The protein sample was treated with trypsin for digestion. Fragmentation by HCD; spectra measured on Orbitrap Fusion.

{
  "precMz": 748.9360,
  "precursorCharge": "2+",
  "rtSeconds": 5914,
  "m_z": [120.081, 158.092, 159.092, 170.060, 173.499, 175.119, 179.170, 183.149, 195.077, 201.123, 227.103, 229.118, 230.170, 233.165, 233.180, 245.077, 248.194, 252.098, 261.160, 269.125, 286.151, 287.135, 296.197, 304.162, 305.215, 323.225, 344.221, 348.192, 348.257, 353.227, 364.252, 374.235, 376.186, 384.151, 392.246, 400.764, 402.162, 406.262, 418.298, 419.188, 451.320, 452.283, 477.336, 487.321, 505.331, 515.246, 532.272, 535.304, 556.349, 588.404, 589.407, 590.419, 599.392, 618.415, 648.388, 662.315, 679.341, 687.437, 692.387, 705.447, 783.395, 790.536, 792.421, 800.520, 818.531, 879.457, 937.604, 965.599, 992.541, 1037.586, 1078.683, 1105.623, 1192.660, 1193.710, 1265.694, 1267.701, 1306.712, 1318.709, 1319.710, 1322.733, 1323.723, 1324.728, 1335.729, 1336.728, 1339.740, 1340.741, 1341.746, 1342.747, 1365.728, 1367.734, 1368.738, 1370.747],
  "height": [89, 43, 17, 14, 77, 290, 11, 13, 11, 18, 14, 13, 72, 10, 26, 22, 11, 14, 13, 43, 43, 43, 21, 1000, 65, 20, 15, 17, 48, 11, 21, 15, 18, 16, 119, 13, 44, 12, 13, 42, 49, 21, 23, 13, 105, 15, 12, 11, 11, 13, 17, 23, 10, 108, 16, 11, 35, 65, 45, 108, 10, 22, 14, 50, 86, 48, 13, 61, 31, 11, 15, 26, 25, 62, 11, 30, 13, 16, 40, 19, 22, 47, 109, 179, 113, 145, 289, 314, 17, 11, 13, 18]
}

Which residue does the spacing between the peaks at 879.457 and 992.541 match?
The observed gap, 113.084, agrees with the residue mass of leucine or isoleucine (L/I), 113.084.

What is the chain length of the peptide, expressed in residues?
It has 10 residues.

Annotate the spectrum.
y1 +R 175.12 | y2 +E 304.16 | y3 +D 419.19 | y4 +L 532.27 | y5 +F 679.34 | y6 +L 792.42 | y7 +S 879.46 | y8 +L 992.54 | y9 +L 1105.62 | b1 +[TMTpro]-S 392.25 | b2 +L 505.33 | b3 +L 618.42 | b4 +S 705.45 | b5 +L 818.53 | b6 +F 965.60 | b7 +L 1078.68 | b8 +D 1193.71 | y1-NH3 158.09 | y2-H2O 286.15 | y2-NH3 287.14 | y3-NH3 402.16 | y4-NH3 515.25 | y5-NH3 662.32 | b2-H2O 487.32 | b4-H2O 687.44 | b5-H2O 800.52 | a1 364.25 | a2 477.34 | a3 590.42 | a5 790.54 | a6 937.60 | int LS 201.12 | int LD 229.12 | int LF-CO 233.17 | int DE 245.08 | int LF 261.16 | int SLF 348.19 | int FLD 376.19 | imm(F) 120.08 | tag ion 305.22

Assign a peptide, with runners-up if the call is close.
  [TMTpro]-SLLSLFLDER 99%

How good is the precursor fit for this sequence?
Taking 748.9358 as the calculated m/z, the error equals +0.2 ppm.

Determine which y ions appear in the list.
y1, y2, y3, y4, y5, y6, y7, y8 and y9.

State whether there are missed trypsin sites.
No, none.